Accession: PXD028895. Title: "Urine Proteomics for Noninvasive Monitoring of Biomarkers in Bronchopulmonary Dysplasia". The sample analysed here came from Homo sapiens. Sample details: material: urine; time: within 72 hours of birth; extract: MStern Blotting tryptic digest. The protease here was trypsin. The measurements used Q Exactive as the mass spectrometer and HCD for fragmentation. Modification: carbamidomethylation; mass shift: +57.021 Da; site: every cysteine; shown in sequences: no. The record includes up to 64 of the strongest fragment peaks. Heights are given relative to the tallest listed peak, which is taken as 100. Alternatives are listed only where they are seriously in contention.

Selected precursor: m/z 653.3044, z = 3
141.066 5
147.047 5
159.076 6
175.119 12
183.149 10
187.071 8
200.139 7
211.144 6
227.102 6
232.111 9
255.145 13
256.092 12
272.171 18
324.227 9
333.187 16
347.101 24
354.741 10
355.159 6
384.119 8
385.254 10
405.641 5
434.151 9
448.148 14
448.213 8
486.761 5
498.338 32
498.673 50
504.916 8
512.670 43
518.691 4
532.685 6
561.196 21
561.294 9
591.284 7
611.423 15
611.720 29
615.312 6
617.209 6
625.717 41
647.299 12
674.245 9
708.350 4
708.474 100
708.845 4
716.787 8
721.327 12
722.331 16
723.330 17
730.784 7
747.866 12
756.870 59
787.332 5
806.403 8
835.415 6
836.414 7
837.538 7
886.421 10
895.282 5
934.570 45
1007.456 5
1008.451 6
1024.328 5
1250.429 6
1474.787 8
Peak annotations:
708.474: y6
756.870: y13(2+)
934.570: y8
498.338: y4
347.101: b3
272.171: y2
611.423: y5
255.145: y2-17
647.299: precursor-18(3+)
747.866: y13-18(2+)
175.119: y1
183.149: int. PI-28
886.421: y15(2+)
385.254: y3
354.741: y6(2+)
324.227: int. PIL
806.403: y14(2+)
187.071: b2
591.284: y15(3+)
159.076: a2
355.159: int. QEP
211.144: int. PI
227.102: int. EP
1250.429: b11
895.282: b8
1024.328: b9
708.845: y12(2+) M+1
708.350: y12(2+)
Assignment: GECVPGEQEPEPILIPR and a calcium ion in place of two protons (+37.947 Da), position not fixed by the fragments - fairly confident
Source protein: Protein AMBP (AMBP, P02760); Organism: Homo sapiens; Measured neutral mass: 1956.891 Da